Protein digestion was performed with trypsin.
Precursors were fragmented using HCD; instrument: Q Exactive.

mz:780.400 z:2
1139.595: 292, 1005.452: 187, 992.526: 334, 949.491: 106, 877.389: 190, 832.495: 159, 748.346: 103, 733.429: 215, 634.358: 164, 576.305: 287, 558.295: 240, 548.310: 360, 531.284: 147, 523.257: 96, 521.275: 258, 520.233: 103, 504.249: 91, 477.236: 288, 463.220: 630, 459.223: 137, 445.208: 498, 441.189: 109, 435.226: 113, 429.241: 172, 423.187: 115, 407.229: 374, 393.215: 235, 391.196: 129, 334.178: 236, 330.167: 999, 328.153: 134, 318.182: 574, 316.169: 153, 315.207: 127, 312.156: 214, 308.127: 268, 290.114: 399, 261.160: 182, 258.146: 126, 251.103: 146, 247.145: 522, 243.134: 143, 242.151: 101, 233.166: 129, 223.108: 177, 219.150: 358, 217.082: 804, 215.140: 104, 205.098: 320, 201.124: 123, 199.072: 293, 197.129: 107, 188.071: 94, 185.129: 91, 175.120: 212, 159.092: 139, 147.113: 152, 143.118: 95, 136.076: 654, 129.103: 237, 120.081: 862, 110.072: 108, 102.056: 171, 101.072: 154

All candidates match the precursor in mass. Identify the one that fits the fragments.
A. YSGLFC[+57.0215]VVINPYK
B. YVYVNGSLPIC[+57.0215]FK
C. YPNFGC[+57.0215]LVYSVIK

A, peptide YSGLFC[+57.0215]VVINPYK. b and y ions matched to peaks: 10 for A, 1 for B and 1 for C.

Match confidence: 99%
Fragment matches:
y1	147.113
y3	407.229
y4	521.275
y5	634.358
y6	733.429
y7	832.495
y8	992.526
y9	1139.595
b2	251.103
b3	308.127
y1-H2O	129.103
y4-NH3	504.249
b3-H2O	290.114
a2	223.108
int(SGL)	258.146
int(GLF)	318.182
imm F	120.081
imm Y	136.076